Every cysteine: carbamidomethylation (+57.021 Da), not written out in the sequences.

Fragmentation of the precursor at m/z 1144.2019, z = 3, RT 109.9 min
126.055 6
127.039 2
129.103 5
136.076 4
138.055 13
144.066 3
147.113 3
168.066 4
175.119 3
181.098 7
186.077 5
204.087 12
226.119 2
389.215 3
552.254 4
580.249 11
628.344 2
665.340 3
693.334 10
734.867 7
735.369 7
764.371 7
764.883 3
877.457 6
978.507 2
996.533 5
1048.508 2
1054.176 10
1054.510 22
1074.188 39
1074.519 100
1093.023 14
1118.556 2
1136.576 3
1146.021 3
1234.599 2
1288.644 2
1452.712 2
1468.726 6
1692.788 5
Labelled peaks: 580.249 is b6 | 693.334 is b7 +I | 764.371 is b8 +A | 877.457 is b9 +L | 978.507 is b10 +T | 1136.576 is b12 +TG | 1692.788 is b17 | 665.340 is y13-H2O²⁺ | 1118.556 is b12-H2O | 552.254 is a6 | 136.076 is Imm-Y
Rank 1: AANDAHIALTTGPQESDPMYEVMIGGWGNAKSV
How sure: tentative, 60%
Other contenders: none of these (tentative, 40%)

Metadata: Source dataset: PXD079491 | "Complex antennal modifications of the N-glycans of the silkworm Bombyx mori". The analysed material came from Bombyx mori. The study characterises the N-glycome and N-glycoproteome of the silkworm Bombyx mori larvae and pupae, including virus-susceptible and virus-resistant strains, and finds glucuronylated and phosphorylcholine-modified glycans. The deposited run is a HILIC-enriched tryptic glycopeptide sample used to identify which proteins carry these glycans. The sample was digested using trypsin. Note that the data were acquired on Q Exactive HF with HCD fragmentation.